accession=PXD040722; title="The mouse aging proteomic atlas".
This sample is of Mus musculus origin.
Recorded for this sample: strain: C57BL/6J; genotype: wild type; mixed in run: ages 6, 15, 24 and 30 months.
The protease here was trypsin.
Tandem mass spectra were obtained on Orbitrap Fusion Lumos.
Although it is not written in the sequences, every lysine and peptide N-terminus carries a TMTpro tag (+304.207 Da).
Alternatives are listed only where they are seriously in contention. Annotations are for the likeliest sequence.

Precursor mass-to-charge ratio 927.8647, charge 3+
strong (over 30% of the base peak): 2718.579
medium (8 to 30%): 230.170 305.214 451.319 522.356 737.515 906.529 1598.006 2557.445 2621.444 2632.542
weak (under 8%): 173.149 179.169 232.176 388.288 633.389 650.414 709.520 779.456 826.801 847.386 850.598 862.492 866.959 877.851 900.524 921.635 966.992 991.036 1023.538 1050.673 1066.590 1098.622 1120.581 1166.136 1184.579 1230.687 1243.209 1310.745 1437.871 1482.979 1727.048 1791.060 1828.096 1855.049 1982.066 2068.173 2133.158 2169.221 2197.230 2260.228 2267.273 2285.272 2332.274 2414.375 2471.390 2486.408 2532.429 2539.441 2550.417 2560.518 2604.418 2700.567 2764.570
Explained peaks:
305.214  tag ion
451.319  y1
522.356  y2
633.389  y3-NH3
650.414  y3
709.520  a1
737.515  b1
779.456  y4
850.598  b2
862.492  y5-CH4SO
906.529  parent-CH4SO^3
921.635  b3
1050.673  b4
1066.590  b10^2
1120.581  y7-CH4SO
1166.136  b12^2
1184.579  y7
1482.979  b5
1598.006  b6
1727.048  b7
2068.173  b10-CH4SO
2260.228  b11
2267.273  b12-CH4SO
Peptide matches:
* KLAEKDEEM(ox)EQAK, almost certain, 99%
Calculated monoisotopic mass: 2780.5736 Da; Precursor mass error: -0.5 ppm; Intensity explained: 35%; Order not shown by the fragments: E8-M9